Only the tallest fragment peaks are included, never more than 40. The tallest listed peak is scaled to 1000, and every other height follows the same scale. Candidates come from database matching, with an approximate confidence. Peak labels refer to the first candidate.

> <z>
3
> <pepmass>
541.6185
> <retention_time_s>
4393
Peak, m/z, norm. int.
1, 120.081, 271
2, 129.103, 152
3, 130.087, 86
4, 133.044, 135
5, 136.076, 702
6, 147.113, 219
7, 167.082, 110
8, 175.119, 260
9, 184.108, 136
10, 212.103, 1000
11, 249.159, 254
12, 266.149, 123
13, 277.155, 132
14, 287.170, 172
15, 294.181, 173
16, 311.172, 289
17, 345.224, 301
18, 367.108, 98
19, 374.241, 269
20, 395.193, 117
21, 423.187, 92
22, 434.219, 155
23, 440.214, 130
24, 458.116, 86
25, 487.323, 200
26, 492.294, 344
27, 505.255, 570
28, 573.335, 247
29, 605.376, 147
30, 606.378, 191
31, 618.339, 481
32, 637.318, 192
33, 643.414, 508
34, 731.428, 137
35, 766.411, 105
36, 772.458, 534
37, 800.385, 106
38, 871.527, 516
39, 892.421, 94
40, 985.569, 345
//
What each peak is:
mz,ion
175.12,y1
434.22,y3
505.26,y4
618.34,y5
731.43,y6
277.16,b2
892.42,b8
249.16,a2
136.08,immonium Y
Peptide matches:
1. YLMGGLEQIIAMQR [90%]
Calculated mass: 1621.8320 Da
Mass error: +1.0 ppm
Bond coverage: 6 of 13
Observed mass: 1621.834 Da
Residues whose order the peaks leave open: Y1-L2, M3-Q8, M12-Q13

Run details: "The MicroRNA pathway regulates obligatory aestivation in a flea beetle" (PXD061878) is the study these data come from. Species: Psylliodes chrysocephalus. Conditions of this sample: material: whole body, adult females (pool of 4). Digestion of the proteins employed trypsin. How were the spectra acquired? On Q Exactive, using HCD.